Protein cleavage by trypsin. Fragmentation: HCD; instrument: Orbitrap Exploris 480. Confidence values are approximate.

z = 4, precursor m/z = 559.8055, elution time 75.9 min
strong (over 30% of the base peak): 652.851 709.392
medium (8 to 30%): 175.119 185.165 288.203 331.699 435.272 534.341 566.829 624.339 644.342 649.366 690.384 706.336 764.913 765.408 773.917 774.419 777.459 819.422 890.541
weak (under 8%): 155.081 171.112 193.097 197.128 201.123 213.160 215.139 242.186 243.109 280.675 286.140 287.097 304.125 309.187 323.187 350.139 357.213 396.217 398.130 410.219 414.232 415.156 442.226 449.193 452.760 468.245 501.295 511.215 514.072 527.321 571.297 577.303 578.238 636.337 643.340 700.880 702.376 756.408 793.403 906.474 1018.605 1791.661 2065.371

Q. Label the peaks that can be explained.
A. 175.119 y1+, 288.203 y2+, 435.272 y3+, 534.341 y4+, 649.366 y5+, 777.459 y6+, 890.541 y7+, 1018.605 y8+, 566.829 y9++, 624.339 y10++, 652.851 y11++, 709.392 y12++, 773.917 y13++, 242.186 b2+, 357.213 b3+, 527.321 b5+, 690.384 b6+, 819.422 b7+, 410.219 b7++, 501.295 y8-NH3++, 644.342 y11-NH3++, 700.880 y12-NH3++, 764.913 y13-H2O++, 765.408 y13-NH3++, 171.112 internal LG, 243.109 internal NQ, 286.140 internal DLG, 287.097 internal GDN, 414.232 internal KDLG, 415.156 internal GDNQ, 774.419 y13++ isotope

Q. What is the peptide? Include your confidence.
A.
#1 LKDLGYELGDNQLKDVFIR: high

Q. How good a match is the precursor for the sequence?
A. Calc. m/z 559.8048, error +1.3 ppm.

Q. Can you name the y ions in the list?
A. y1, y2, y3, y4, y5, y6, y7, y8, y9, y10, y11, y12 and y13.

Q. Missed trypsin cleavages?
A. Missed after K2 and K14; count 2.

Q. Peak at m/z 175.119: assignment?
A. The signal at m/z 175.119 corresponds to y1+, namely the last residue (R), charge 1+.